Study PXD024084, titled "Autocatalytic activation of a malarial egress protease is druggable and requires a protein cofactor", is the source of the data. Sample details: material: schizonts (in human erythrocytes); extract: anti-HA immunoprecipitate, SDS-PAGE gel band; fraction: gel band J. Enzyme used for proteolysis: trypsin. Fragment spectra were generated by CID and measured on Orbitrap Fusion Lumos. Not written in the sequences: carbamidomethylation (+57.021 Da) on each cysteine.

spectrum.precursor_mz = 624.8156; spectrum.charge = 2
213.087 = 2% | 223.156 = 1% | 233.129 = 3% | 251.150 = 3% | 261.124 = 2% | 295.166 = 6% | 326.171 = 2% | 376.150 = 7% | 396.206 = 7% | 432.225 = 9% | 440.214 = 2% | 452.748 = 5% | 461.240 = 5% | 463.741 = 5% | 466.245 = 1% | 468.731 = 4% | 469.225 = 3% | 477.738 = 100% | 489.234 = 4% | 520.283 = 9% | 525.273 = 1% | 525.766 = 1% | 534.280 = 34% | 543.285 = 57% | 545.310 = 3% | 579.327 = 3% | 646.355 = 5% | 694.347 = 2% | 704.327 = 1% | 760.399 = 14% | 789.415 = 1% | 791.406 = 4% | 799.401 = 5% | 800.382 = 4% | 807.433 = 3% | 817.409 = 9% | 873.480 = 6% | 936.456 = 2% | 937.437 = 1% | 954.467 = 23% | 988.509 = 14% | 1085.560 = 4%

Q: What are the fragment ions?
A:
mz,ion
213.087,internal-PD
223.156,internal-IH-CO
233.129,a2
251.150,internal-IH
261.124,b2
295.166,y2
326.171,internal-PDI
376.150,b3
432.225,y3
440.214,internal-PDIN
461.240,a4
466.245,internal-NTIH
468.731,b8-H2O 2+
469.225,b8-NH3 2+
477.738,b8 2+
489.234,b4
525.273,b9-H2O 2+
525.766,b9-NH3 2+
534.280,b9 2+
543.285,y9 2+
545.310,y4
646.355,y5
704.327,b6
760.399,y6
789.415,a7
799.401,b7-H2O
800.382,b7-NH3
817.409,b7
873.480,y7
936.456,b8-H2O
937.437,b8-NH3
954.467,b8
988.509,y8
1085.560,y9

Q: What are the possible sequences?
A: YPDINTIHIY
ID confidence: 99%

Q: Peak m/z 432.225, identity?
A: The peak at m/z 432.225 is y3: the last 3 residues (HIY), charge 1+.